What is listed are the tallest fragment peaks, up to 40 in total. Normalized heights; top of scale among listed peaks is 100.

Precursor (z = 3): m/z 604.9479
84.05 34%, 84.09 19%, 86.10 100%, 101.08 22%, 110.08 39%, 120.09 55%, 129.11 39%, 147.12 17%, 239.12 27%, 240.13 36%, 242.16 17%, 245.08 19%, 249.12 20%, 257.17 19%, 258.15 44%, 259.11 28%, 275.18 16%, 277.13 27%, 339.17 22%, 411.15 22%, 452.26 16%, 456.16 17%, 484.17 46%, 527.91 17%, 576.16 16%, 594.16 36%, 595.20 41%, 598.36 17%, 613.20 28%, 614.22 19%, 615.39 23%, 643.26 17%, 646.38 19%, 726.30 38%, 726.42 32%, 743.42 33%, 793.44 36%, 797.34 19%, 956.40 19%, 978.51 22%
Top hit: M[Oxidation]SDDELQNAFEELKK
How sure: good, 90%
Modifications: oxidation on M1; Formula: C76H121N19O30S; Monoisotopic mass: 1811.8247 Da; Precursor error: -1.6 ppm; Share of listed intensity explained: 15%; Residues the ladder does not order: M1-E5, L6-Q7, N8-A9, E11-K15
Ion assignments: 576.16 b5-H2O; 594.16 b5; 643.26 b6-CH4SO; 646.38 y5; 793.44 y6; 956.40 b9-CH4SO; 978.51 y8

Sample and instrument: Conditions of this sample: organism: Helicobacter pylori. Proteolysis: trypsin.